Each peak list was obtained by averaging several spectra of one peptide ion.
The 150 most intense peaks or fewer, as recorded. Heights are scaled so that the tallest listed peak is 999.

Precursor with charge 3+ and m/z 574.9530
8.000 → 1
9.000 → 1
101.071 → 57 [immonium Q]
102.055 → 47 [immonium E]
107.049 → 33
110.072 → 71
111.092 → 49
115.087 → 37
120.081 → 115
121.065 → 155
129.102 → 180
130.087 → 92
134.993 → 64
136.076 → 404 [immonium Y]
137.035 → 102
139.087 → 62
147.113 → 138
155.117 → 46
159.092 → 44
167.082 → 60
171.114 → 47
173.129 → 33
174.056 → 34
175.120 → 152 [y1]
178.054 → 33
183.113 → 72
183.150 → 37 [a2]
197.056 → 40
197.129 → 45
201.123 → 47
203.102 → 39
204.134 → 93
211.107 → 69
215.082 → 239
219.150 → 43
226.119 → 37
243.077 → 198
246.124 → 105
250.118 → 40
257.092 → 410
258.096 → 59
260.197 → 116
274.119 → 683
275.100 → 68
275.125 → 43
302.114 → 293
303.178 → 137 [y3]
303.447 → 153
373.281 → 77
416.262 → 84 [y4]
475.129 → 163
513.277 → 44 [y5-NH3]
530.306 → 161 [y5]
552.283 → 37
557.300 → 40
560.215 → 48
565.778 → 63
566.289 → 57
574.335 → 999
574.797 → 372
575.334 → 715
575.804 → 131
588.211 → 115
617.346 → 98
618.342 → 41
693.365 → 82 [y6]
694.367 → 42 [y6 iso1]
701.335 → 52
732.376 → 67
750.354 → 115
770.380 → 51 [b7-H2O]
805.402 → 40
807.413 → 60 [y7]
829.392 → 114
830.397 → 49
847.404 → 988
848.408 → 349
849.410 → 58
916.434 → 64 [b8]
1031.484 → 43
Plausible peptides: {"IPYPTESQNYNLGAR": "99%"}
Chemical formula: C76H115N21O25
Calculated monoisotopic mass: 1721.8373 Da
Intensity explained: 14%
Cleavages seen: 6 of 14
Order taken from the database: I1-Q8, G13-A14

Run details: Taxonomy: Escherichia coli. Spectra were acquired by HCD fragmentation.